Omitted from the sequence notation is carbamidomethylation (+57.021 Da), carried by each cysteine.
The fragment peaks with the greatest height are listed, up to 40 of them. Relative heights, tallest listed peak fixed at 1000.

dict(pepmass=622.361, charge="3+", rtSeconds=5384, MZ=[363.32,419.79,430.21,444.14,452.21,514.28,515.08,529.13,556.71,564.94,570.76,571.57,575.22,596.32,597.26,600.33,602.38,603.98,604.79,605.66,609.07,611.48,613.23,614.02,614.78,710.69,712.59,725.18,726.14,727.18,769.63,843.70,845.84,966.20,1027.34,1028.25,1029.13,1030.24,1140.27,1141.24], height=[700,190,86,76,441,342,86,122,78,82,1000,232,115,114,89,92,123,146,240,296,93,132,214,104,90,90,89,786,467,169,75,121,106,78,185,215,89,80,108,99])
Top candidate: LPYDWAPAILPVQILR 90%
Modifications: none
Formula: C91H141N21O21
Monoisotopic mass: 1864.0611 Da
Explained intensity: 51%
Backbone bonds with an ion: 5 of 15
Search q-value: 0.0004
Residues whose order the peaks leave open: L1-W5, A6-I9, P11-V12, Q13-L15
Assigned peaks: 363.32 = y6²⁺ | 419.79 = y7²⁺ | 514.28 = b9²⁺ | 529.13 = y4 | 570.76 = b10²⁺ | 596.32 = y11²⁺ | 725.18 = y6 | 726.14 = y6 M+1 | 845.84 = b15²⁺ | 1027.34 = b9 | 1140.27 = b10

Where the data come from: enzyme=trypsin. How were the ions fragmented? By CID. Fragment tolerance: 0.5 m/z.